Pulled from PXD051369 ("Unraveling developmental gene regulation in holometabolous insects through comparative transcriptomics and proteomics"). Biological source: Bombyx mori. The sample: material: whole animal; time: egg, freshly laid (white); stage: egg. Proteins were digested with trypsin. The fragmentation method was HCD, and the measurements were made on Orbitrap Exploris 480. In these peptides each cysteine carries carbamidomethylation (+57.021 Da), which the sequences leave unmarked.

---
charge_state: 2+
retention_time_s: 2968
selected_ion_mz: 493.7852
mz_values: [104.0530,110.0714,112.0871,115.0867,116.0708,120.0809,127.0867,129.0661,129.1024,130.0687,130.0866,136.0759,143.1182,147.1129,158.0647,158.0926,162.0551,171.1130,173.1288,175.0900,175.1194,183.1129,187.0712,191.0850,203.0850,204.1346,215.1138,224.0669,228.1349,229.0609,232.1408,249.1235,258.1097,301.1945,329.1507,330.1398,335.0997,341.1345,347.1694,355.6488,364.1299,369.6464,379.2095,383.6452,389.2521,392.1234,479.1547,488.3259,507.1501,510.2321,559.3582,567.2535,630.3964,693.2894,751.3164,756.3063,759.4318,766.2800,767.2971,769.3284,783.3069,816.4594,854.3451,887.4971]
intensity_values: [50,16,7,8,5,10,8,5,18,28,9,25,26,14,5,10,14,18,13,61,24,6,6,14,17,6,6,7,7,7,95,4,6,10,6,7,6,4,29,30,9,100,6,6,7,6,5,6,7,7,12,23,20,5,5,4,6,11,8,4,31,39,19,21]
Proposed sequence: VAGEAAVLTR (confidence 99%)
Mass error: +0.2 ppm | Share of listed intensity explained: 19% | Cleavages seen: 7 of 9 | Order not shown by the fragments: A6-V7, L8-T9
Matched peaks: immonium R-NH3 = 112.0871; a2 = 143.1182; y1-NH3 = 158.0926; b2 = 171.1130; y1 = 175.1194; b3 = 228.1349; y3 = 389.2521; y5 = 559.3582; y6 = 630.3964; y7 = 759.4318; y8 = 816.4594; y9 = 887.4971